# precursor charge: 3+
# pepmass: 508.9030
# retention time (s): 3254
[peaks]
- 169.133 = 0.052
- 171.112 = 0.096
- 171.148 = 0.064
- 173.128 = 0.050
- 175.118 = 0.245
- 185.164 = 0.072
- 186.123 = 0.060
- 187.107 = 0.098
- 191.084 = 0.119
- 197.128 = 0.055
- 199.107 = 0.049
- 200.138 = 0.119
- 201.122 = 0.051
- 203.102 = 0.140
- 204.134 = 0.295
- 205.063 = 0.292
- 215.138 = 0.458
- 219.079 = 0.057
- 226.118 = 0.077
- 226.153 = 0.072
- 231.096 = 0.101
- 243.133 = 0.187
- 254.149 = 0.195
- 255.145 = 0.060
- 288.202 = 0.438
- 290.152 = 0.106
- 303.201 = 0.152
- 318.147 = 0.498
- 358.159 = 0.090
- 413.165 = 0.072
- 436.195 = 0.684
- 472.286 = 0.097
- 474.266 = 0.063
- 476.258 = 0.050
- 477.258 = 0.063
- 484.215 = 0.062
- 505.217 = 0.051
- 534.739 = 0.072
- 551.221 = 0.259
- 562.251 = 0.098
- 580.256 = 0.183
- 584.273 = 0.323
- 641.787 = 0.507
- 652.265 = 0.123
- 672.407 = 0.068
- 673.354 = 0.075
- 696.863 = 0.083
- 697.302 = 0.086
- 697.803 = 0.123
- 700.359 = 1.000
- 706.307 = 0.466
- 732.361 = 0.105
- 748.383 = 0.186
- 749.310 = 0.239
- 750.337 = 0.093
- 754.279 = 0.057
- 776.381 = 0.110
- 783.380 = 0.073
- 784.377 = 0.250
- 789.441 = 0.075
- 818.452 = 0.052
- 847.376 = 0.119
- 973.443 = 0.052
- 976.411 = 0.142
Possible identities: unidentified

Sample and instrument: Proteins were cut into peptides with trypsin. Acquisition: HCD on Q Exactive.